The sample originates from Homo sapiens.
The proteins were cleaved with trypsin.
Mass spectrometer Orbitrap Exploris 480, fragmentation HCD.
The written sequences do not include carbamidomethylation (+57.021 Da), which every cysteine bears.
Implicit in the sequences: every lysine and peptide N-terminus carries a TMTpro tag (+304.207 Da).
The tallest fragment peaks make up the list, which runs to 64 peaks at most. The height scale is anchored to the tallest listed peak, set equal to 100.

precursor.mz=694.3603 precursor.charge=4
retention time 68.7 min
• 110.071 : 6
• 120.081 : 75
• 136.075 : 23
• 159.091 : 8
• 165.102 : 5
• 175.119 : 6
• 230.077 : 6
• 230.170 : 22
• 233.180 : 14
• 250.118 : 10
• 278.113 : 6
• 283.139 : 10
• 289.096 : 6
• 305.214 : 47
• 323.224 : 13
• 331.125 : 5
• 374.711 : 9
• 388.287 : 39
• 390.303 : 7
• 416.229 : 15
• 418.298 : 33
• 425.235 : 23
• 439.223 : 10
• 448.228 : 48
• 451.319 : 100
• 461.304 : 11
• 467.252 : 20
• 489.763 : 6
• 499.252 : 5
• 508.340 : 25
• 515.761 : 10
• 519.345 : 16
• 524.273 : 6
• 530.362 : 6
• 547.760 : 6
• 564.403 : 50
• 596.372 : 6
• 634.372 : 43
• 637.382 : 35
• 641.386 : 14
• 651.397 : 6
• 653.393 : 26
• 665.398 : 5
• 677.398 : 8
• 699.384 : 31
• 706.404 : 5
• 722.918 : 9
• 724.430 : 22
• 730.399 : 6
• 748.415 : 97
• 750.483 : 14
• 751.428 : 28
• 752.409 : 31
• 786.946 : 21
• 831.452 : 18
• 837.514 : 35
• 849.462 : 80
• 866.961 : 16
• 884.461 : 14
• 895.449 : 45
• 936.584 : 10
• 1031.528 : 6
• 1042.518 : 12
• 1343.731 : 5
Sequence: ITDNM(ox)FCAGYKPDEGK [firm]
Chemical formula: C103[13C]21H195N23[15N]6O37S2 | Precursor error: -4.2 ppm | Explained intensity: 66% | Cleavages seen: 15 of 15 | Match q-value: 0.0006 | Organism: Homo sapiens | Observed mass: 2773.412 Da
Peaks accounted for:
451.319  y1
508.340  y2
637.382  y3
752.409  y4
849.462  y5
425.235  y5^2
641.386  y6^2
722.918  y7^2
751.428  y8^2
786.946  y9^2
866.961  y10^2
418.298  b1
519.345  b2
634.372  b3
748.415  b4
895.449  b5
1042.518  b6
831.452  y5-H2O
416.229  y5-H2O^2
730.399  b4-H2O
390.303  a1
230.077  internal DN
289.096  internal CAG
331.125  internal TDN
530.362  internal KP
596.372  internal YK
653.393  internal GYK
724.430  internal AGYK
120.081  immonium F
136.075  immonium Y
305.214  whole tag